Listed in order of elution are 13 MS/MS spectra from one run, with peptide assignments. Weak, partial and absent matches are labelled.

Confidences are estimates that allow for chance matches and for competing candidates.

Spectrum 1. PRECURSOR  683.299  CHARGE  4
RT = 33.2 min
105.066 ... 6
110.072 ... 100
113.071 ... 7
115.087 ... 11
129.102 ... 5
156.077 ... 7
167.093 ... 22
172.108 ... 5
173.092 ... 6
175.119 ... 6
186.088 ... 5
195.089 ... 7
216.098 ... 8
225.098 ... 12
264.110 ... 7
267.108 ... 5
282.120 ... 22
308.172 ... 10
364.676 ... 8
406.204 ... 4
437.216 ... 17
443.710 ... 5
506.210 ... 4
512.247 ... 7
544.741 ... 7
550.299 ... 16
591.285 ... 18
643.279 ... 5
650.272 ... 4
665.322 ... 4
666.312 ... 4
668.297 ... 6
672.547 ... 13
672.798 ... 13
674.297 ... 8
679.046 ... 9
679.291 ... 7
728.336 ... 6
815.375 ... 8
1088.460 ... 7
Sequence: SGHSGSHHSHTTSQ[Deamidated]GRSDASHGQSGSR, probability 65%; or SGHSGSHHSHTTSQGR[Deamidated]SDASHGQSGSR, probability 5%; or SGHSGSHHSHTTSQGRSDASHGQSGSR selected as M+1, probability 5%
Peak labels (top candidate): imm H (110.072) | internal GH-CO (167.093) | y1 (175.119) | internal GQ (186.088) | internal GH (195.089) | internal QS (216.098) | internal HS (225.098) | b3-H2O (264.110) | b3 (282.120) | y7 2+ (364.676) | y4 (406.204) | y9 2+ (443.710) | b10 2+ (506.210) | y11 2+ (544.741) | y6 (591.285) | p-NH3 4+ (679.046) | p-NH3 4+ isotope (679.291) | y7 (728.336) | y8 (815.375)

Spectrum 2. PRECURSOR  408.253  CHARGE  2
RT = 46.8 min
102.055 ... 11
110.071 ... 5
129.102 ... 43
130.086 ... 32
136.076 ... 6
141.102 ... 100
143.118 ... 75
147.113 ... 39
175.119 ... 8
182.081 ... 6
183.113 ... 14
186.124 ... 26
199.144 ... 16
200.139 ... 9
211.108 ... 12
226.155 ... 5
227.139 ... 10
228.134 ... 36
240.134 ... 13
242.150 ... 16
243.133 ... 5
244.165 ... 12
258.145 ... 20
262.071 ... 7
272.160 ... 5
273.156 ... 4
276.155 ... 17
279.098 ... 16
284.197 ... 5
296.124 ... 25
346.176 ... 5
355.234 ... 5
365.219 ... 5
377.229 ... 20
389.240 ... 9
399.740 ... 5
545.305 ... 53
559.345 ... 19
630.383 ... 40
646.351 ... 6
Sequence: [Carbamidomethyl]-KAGLLEK, probability 90%
Peak labels: imm E (102.055) | y1-H2O (129.102) | y1-NH3 (130.086) | y1 (147.113) | b1 (186.124) | b2-NH3 (240.134) | internal AGL (242.150) | y2-H2O (258.145) | y2 (276.155) | internal GLL (284.197) | internal AGLL (355.234) | y3 (389.240) | p-NH3 2+ (399.740) | y5 (559.345) | y6 (630.383)

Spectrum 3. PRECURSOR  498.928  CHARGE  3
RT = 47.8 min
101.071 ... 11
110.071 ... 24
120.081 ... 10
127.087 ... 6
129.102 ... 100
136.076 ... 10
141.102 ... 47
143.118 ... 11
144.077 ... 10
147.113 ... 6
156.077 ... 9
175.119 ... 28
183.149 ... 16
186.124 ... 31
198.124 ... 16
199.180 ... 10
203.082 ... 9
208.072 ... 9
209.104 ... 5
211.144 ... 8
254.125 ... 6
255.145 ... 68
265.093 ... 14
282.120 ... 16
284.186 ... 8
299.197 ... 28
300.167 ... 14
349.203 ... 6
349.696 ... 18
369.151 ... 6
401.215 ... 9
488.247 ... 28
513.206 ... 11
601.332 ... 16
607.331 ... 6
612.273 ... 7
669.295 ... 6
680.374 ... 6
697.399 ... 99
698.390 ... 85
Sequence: SH[Carbamidomethyl]SSGVGKPLSPER, probability 45%; or [Carbamidomethyl]-SHSSGVGKPLSPER, probability 30%
Localization is not certain.
Peak labels (top candidate): imm H (110.071) | y1 (175.119) | a2 (254.125) | b2 (282.120) | y6 2+ (349.696) | b3 (369.151) | y3 (401.215) | y4 (488.247) | b5 (513.206) | y5 (601.332) | y12 2+ (607.331) | b6 (612.273) | b7 (669.295) | y6-H2O (680.374) | y6 (698.390)

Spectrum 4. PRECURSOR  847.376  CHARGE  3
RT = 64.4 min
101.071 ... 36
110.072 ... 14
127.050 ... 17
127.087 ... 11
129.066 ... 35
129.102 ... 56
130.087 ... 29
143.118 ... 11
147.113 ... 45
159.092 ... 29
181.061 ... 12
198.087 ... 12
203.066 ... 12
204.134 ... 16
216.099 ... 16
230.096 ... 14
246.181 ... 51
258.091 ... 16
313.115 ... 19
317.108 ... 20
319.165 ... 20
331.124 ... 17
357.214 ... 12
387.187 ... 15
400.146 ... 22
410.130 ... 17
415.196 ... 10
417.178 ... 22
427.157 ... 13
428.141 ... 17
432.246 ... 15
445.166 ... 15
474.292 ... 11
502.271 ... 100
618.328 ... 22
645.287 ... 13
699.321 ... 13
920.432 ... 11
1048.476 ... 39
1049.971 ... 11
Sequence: GASDNPC[Carbamidomethyl]SEVYHGPH[Carbamidomethyl]ANSEVEVK, probability 15%; or GASDNPC[Carbamidomethyl]SEVYH[Carbamidomethyl]GPHANSEVEVK, probability 15%
Localization is not certain.
Peak labels (top candidate): a2 (101.071) | imm H (110.072) | b2 (129.066) | y1-H2O (129.102) | y1-NH3 (130.087) | y1 (147.113) | b3-H2O (198.087) | internal SD (203.066) | b3 (216.099) | internal PC[Carbamidomethyl]-CO (230.096) | y2 (246.181) | internal PC[Carbamidomethyl] (258.091) | b4-H2O (313.115) | internal SDN (317.108) | b4 (331.124) | y3-H2O (357.214) | b5-H2O (427.157) | b5-NH3 (428.141) | b5 (445.166) | y4 (474.292) | y18 2+ (1048.476)

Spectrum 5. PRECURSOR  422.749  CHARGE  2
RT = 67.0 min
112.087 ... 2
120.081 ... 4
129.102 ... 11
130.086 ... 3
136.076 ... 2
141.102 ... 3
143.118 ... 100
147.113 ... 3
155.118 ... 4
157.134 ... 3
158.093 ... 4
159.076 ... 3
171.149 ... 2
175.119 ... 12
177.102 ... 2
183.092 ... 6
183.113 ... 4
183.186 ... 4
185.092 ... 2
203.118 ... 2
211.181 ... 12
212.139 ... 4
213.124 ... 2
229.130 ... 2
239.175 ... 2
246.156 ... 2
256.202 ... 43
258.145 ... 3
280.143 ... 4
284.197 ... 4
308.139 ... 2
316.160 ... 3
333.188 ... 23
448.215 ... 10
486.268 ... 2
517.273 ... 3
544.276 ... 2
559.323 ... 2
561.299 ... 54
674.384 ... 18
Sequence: [Carbamidomethyl]-LILDSAR, probability 90%
Peak labels: imm R-NH3 (112.087) | a1 (143.118) | y1-NH3 (158.093) | internal SA (159.076) | y1 (175.119) | y2-NH3 (229.130) | y2 (246.156) | a2 (256.202) | b2 (284.197) | y3-NH3 (316.160) | y3 (333.188) | y4 (448.215) | y5-NH3 (544.276) | y5 (561.299) | y6 (674.384)

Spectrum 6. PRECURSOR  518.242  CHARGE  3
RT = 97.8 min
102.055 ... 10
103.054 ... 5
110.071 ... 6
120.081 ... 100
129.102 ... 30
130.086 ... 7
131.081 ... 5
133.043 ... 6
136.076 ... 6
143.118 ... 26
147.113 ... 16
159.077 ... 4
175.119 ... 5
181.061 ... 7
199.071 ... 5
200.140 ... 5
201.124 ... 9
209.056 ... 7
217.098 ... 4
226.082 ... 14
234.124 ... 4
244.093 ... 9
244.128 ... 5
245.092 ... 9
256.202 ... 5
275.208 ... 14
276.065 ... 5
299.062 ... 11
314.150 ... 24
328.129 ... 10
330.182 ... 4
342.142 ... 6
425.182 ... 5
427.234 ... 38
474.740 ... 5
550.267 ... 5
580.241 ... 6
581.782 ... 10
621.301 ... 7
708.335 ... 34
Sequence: ENFPN[Ammonia-loss]FLSAC[Carbamidomethyl]DKK, probability 70%
Peak labels: a1 (102.055) | imm F (120.081) | y1-H2O (129.102) | y1-NH3 (130.086) | internal SA-CO (131.081) | imm C(cam) (133.043) | y1 (147.113) | internal SA (159.077) | internal LS (201.124) | internal N[Ammonia-loss]F-CO (217.098) | b2-H2O (226.082) | b2 (244.093) | internal DK (244.128) | internal N[Ammonia-loss]F (245.092) | y2 (275.208) | internal C[Carbamidomethyl]D (276.065) | internal FPN[Ammonia-loss] (342.142) | y4 (550.267) | y10 2+ (581.782) | y5 (621.301) | y6 (708.335)

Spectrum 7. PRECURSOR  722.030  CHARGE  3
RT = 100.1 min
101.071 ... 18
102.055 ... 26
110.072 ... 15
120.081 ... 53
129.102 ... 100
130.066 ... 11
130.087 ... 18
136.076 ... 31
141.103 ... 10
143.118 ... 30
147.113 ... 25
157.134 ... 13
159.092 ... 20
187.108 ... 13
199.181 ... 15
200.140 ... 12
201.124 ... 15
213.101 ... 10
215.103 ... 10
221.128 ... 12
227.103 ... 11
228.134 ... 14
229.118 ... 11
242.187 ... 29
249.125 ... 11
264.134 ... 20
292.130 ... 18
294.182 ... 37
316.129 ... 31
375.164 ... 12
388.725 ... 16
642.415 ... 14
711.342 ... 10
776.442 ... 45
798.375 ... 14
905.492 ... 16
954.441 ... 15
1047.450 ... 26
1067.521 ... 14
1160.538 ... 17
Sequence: KDTSEDIEELVEPVAAHGPK, probability 90%
Peak labels: imm E (102.055) | imm H (110.072) | y1-H2O (129.102) | y1-NH3 (130.087) | y1 (147.113) | b2-NH3 (227.103) | y8 2+ (388.725) | y8 (776.442) | y9 (905.492) | b9 (1047.450) | b10 (1160.538)

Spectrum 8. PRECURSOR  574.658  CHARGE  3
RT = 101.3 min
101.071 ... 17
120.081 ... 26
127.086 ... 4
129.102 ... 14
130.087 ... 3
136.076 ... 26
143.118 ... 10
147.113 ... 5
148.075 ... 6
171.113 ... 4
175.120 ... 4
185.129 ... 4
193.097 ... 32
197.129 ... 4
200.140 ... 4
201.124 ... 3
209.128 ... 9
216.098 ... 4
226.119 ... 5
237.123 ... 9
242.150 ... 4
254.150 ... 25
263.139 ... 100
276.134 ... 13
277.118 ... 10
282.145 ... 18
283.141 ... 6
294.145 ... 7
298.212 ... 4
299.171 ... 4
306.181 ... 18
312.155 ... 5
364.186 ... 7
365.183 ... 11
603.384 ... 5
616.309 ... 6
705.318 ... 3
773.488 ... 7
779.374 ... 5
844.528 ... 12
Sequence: [Carbamidomethyl]-YLGPQYVAGITNLKK, probability 40%
Peak labels: imm Q (101.071) | y1-H2O (129.102) | y1-NH3 (130.087) | imm Y (136.076) | y1 (147.113) | a1 (193.097) | internal AGI (242.150) | internal GPQ (283.141) | a2 (306.181) | y5 (603.384) | b5 (616.309) | y7 (773.488) | b6 (779.374) | y8 (844.528)

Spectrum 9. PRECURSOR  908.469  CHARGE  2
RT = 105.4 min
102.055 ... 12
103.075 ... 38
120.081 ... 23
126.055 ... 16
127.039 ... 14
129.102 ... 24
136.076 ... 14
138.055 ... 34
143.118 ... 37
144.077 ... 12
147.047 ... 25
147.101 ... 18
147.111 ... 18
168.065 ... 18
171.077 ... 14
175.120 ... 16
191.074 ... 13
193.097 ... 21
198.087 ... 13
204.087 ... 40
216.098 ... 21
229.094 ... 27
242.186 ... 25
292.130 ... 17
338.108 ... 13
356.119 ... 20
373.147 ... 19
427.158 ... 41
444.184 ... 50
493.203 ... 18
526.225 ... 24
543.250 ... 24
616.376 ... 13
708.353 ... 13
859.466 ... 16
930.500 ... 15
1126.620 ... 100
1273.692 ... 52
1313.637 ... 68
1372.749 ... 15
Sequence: no confident match

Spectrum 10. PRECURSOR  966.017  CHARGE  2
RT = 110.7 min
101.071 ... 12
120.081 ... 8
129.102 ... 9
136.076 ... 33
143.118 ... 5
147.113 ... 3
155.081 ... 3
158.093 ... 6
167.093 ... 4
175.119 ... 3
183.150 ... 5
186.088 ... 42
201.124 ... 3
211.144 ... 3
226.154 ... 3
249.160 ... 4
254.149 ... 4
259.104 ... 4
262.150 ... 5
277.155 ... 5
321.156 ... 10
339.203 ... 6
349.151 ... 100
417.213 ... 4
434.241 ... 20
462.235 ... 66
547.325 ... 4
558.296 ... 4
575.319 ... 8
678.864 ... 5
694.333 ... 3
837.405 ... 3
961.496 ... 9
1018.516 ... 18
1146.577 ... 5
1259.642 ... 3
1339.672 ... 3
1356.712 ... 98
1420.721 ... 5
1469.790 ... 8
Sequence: [Carbamidomethyl]-AGYIIPLQGPGLTTTESR, probability 75%
Peak labels: a1 (101.071) | imm Y (136.076) | internal GP (155.081) | a2 (158.093) | y1 (175.119) | internal IP-CO (183.150) | b2 (186.088) | internal IP (211.144) | internal YI-CO (249.160) | y2 (262.150) | internal YI (277.155) | a3 (321.156) | internal PLQ (339.203) | b3 (349.151) | a4 (434.241) | b4 (462.235) | a5 (547.325) | b5 (575.319) | y13 2+ (678.864) | y6 (694.333) | y9 (961.496) | y10 (1018.516) | y11 (1146.577) | y13 (1356.712) | y14 (1469.790)

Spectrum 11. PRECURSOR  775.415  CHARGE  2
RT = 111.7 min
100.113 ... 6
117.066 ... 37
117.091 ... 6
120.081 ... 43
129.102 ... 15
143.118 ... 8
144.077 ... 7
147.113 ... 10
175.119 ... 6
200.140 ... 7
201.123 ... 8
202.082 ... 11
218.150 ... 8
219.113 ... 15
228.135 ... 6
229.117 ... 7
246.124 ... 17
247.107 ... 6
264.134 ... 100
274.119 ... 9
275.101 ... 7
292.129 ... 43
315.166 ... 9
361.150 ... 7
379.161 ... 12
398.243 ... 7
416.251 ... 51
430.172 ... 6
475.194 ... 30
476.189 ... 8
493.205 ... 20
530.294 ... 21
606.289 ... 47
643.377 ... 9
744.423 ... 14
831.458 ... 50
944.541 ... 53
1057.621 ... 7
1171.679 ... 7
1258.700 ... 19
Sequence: [Carbamidomethyl]-SFSNIISTLNPTAK, probability 70%
Peak labels: a1 (117.066) | imm F (120.081) | y1-H2O (129.102) | y1 (147.113) | y2-H2O (200.140) | y2-NH3 (201.123) | internal SN (202.082) | y2 (218.150) | internal NI (228.135) | a2 (264.134) | b2-H2O (274.119) | b2 (292.129) | internal SNI (315.166) | b3-H2O (361.150) | b3 (379.161) | y4-H2O (398.243) | y4 (416.251) | b4-H2O (475.194) | b4 (493.205) | y5 (530.294) | b5 (606.289) | y6 (643.377) | y7 (744.423) | y8 (831.458) | y9 (944.541) | y10 (1057.621) | y11 (1171.679) | y12 (1258.700)

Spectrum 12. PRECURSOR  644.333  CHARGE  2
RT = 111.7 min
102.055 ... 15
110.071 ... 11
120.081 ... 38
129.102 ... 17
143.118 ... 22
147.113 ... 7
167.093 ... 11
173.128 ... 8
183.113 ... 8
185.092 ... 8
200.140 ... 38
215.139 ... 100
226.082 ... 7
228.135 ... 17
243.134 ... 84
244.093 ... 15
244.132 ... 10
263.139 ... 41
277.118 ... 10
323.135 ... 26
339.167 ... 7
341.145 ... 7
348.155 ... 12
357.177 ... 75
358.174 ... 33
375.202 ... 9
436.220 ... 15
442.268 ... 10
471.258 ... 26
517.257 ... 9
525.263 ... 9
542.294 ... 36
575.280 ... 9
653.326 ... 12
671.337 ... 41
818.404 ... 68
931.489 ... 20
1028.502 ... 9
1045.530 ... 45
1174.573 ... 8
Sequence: LENLFEALNN[Ammonia-loss]K, probability 45%; or LENLFEALN[Ammonia-loss]NK, probability 30%
Localization is not certain.
Peak labels (top candidate): imm E (102.055) | imm F (120.081) | y1-H2O (129.102) | y1 (147.113) | internal NL-CO (200.140) | a2 (215.139) | internal EN-H2O (226.082) | internal NL (228.135) | b2 (243.134) | internal EN (244.093) | y2 (244.132) | y5-NH3 2+ (263.139) | internal FE (277.118) | b3-H2O (339.167) | y3-NH3 (341.145) | internal FEA (348.155) | b3 (357.177) | y3 (358.174) | internal NLF (375.202) | y4 (471.258) | y5-NH3 (525.263) | y5 (542.294) | y6-H2O (653.326) | y6 (671.337) | y7 (818.404) | y8 (931.489) | y9-NH3 (1028.502) | y9 (1045.530) | y10 (1174.573)

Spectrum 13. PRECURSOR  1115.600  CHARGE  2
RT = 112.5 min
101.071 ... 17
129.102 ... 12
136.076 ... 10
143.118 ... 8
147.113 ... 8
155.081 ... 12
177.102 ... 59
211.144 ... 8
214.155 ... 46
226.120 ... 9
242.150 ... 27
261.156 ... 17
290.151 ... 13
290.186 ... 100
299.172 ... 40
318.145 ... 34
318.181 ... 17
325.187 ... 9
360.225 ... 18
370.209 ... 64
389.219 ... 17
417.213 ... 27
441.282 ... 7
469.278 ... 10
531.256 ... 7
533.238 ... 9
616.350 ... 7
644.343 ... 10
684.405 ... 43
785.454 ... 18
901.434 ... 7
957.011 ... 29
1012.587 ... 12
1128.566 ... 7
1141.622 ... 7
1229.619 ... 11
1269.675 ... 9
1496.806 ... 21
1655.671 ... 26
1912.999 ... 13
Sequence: [Carbamidomethyl]-FLPGYVGGIQEGAVTPAGVVNK, probability 30%
Peak labels: imm Q (101.071) | y1-H2O (129.102) | imm Y (136.076) | y1 (147.113) | internal PG (155.081) | a1 (177.102) | internal LP (211.144) | internal IQ-CO (214.155) | internal PAG (226.120) | internal IQ (242.150) | y2 (261.156) | a2 (290.186) | internal GIQ (299.172) | internal PGY (318.145) | b2 (318.181) | internal PAGV (325.187) | y3 (360.225) | internal GVVN (370.209) | internal PGYV (417.213) | y4-H2O (441.282) | internal PGYVGG (531.256) | y7 (684.405) | y8 (785.454) | y20 2+ (957.011) | y11 (1012.587) | y12 (1141.622) | y13 (1269.675) | y16 (1496.806) | y20 (1912.999)

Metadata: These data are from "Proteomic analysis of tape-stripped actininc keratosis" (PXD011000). Sample origin: Homo sapiens. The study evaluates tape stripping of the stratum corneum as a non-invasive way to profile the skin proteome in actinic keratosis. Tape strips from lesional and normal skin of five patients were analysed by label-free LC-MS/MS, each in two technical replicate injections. Sample details: material: skin stratum corneum (tape strip); clinical group: actinic keratosis lesion. The peptides result from digestion with trypsin. Instrument = Q Exactive; fragmentation = HCD.